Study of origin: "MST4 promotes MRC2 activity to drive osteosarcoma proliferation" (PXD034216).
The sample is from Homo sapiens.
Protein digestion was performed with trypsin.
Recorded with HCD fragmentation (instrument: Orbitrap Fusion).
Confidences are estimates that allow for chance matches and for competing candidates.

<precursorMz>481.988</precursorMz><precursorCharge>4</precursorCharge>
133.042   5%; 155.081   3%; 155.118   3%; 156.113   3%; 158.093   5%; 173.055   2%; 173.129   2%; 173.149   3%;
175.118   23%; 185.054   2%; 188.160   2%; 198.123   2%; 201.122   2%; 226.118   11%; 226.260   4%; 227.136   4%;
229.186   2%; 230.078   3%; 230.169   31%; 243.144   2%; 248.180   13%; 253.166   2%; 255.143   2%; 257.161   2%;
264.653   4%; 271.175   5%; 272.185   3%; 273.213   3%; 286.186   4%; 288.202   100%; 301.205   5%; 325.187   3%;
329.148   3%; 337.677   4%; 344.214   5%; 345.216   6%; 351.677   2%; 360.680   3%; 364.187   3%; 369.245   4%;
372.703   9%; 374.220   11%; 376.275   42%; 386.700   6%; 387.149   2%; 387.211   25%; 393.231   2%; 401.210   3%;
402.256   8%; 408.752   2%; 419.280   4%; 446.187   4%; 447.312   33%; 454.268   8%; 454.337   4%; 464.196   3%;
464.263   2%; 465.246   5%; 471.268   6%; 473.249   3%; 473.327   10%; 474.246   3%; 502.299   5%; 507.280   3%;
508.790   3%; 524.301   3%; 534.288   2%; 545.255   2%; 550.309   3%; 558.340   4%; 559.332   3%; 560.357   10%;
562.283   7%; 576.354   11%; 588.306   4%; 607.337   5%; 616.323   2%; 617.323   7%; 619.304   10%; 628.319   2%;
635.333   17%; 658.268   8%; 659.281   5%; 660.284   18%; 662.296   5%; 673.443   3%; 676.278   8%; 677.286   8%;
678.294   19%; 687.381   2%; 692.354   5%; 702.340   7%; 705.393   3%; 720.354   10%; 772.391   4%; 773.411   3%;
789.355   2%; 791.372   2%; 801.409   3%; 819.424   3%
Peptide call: [TMT6plex]-ATC[Carbamidomethyl]GTVGDDNEEAK[TMT6plex] (prob. 99%)
Calculated mass: 1923.9250 Da
Bonds covered: 10 of 13
Protein's organism: Homo sapiens
Measured neutral mass: 1923.923 Da
Order not shown by the fragments: G7-N10
Fragment assignments:
m/z 133.042: immonium C(cam)
m/z 230.169: tag ion
m/z 273.213: a1
m/z 301.205: b1
m/z 376.275: y1
m/z 387.149: internal VGDD
m/z 402.256: b2
m/z 447.312: y2
m/z 534.288: a3
m/z 545.255: y8-NH3²⁺
m/z 558.340: y3-H2O
m/z 559.332: y3-NH3
m/z 562.283: b3
m/z 576.354: y3
m/z 619.304: b4
m/z 687.381: y4-H2O
m/z 692.354: a5
m/z 702.340: b5-H2O
m/z 705.393: y4
m/z 720.354: b5
m/z 801.409: b6-H2O
m/z 819.424: b6